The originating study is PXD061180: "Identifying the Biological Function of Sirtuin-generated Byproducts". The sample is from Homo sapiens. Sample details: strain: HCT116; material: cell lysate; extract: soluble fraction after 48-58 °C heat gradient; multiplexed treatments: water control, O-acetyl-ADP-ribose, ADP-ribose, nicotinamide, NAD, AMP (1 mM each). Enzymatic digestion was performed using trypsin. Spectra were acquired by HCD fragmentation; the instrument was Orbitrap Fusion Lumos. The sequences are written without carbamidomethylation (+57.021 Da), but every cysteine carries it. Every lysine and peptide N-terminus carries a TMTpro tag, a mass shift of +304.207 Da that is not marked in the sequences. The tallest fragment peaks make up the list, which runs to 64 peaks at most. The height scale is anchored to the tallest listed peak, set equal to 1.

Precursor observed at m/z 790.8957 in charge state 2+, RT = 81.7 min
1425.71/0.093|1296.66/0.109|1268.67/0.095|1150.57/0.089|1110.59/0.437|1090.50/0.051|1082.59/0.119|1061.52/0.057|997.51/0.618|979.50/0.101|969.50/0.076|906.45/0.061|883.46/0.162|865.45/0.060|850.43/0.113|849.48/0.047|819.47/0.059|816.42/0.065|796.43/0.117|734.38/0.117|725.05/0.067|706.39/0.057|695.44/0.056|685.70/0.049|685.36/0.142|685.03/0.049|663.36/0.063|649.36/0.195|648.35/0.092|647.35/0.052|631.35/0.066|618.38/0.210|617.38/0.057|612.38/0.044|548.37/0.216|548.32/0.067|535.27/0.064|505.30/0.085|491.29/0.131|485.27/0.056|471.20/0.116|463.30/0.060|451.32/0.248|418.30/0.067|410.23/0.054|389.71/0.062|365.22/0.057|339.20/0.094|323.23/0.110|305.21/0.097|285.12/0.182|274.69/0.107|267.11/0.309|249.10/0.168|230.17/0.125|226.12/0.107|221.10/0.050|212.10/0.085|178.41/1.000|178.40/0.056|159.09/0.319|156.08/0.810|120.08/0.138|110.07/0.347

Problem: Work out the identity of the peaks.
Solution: y1 +H (156.08), y2 +E (285.12), y3 +W (471.20), y9 (1090.50), b1 +W (491.29), b2 +G (548.32), b3 +T (649.36), b4 +F (796.43), b5 +S (883.46), b6 +N (997.51), b7 +L (1110.59), b8 +W (1296.66), b9 +E (1425.71), y2-H2O (267.11), b3-H2O (631.35), b5-H2O (865.45), b6-H2O (979.50), a1 (463.30), a7 (1082.59), a8 (1268.67), H immonium (110.07), F immonium (120.08), W immonium (159.09), tag ion (305.21)

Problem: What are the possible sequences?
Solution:
#1 WGTFSNLWEH	99%

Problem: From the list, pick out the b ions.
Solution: b1, b2, b3, b4, b5, b6, b7, b8 and b9.

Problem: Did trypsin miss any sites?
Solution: It has none.

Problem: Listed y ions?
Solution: y1, y2, y3 and y9.